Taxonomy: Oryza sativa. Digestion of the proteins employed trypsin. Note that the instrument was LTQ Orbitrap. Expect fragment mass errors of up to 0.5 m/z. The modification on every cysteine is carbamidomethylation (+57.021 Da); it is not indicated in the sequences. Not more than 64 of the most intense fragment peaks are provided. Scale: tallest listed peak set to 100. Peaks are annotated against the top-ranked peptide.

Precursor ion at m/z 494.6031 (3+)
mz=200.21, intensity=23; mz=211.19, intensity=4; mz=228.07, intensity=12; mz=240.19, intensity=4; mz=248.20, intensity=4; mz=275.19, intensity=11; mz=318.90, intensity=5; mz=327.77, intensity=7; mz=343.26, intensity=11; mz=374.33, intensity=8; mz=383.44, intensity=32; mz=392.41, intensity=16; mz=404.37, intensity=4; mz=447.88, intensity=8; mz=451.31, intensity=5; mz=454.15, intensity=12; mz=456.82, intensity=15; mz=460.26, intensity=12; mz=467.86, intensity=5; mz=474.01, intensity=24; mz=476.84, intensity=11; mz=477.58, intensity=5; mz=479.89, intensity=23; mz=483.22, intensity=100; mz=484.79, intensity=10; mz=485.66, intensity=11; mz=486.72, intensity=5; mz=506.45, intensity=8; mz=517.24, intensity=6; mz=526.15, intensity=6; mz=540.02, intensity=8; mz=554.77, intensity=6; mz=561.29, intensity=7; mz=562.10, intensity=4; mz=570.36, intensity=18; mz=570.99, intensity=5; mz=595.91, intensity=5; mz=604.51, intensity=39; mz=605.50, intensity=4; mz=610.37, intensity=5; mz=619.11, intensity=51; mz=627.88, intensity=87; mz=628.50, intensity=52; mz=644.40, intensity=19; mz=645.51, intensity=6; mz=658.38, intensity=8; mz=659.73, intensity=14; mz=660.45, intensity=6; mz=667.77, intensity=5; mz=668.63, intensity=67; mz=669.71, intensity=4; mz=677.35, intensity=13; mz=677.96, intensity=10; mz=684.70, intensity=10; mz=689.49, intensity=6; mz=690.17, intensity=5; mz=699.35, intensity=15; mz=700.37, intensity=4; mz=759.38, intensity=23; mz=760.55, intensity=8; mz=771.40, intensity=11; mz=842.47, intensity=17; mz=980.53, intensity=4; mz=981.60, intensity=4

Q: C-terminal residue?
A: K = lysine.

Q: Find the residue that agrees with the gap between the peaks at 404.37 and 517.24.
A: The difference is 112.87, which corresponds to leucine or isoleucine (L/I), residue mass 113.08.

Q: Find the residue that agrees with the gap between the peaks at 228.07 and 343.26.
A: The residue mass of aspartate (D) is 115.03, which matches the gap of 115.19.

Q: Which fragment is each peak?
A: 200.21 is a2 | 211.19 is b2-NH3 | 228.07 is b2 | 275.19 is y2 | 327.77 is y5(2+) | 343.26 is b3 | 383.44 is y6-H2O(2+) | 392.41 is y6(2+) | 404.37 is y3 | 454.15 is b4-NH3 | 456.82 is y7(2+) or y11(3+) | 483.22 is b8(2+) | 506.45 is y8(2+) | 517.24 is y4 | 570.36 is b5 or y9(2+) | 604.51 is b10(2+) | 627.88 is y10(2+) | 668.63 is b11(2+) | 684.70 is y11(2+) | 699.35 is b6 | 700.37 is b6 M+1

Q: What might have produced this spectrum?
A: NIDKVEEHIEKK
How sure: firm, 99%
Next best: none in contention

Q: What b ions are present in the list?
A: b2, b3, b6, b8, b10 and b11.

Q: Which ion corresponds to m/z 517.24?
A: The signal at m/z 517.24 is annotated y4: the last 4 residues (IEKK), charge 1+.

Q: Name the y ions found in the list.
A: y2, y3, y4, y5, y6, y8, y10 and y11.

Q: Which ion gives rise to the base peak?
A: What appears at m/z 483.22 is b8(2+), namely the first 8 residues (NIDKVEEH), charge 2+.